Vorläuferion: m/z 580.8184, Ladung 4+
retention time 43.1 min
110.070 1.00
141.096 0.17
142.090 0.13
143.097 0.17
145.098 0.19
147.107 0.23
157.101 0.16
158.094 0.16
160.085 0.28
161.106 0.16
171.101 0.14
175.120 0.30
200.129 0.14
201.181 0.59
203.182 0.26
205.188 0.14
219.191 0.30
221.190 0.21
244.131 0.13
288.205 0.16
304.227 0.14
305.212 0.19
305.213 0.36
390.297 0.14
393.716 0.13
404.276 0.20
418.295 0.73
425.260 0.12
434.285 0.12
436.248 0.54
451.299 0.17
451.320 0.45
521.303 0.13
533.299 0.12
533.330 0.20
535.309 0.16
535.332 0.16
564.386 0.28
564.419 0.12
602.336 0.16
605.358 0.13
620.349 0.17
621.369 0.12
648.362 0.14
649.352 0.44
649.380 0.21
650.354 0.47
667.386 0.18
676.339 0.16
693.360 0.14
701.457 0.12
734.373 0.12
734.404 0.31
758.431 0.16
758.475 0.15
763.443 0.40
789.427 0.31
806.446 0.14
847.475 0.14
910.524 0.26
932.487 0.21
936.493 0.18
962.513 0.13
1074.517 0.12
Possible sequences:
1. (+304.21)-LQEQEHAVLDSVELHLR - 0.90
Molecular formula: C94[13C]7H166N29[15N]O32; Monoisotopic mass: 2319.2490 Da; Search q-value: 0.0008; Measured neutral mass: 2319.244 Da; Order not shown by the fragments: Q2-E5, H6-D10, S11-V12, E13-L14
Annotated peaks:
immonium H 110.070
y1-NH3+ 158.094
y1+ 175.120
y2+ 288.205
intact tag 305.212
a1+ 390.297
b1+ 418.295
y3+ 425.260
y5-H2O+ 649.380
y5-NH3+ 650.354
y5+ 667.386
b10++ 734.404
b5+ 932.487

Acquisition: Species sampled: Mus musculus. Experimental condition: material: cultured fibroblast cells; time: 24 h treatment; medium: DMEM with 10% fetal bovine serum; mixed in run: normal NIH-3T3 and Ras-transformed NIH-3T3 cells treated with vehicle (DMSO), geldanamycin, PU-H71 or pochoxime A. Protease used: trypsin. Recorded on TripleTOF 5600.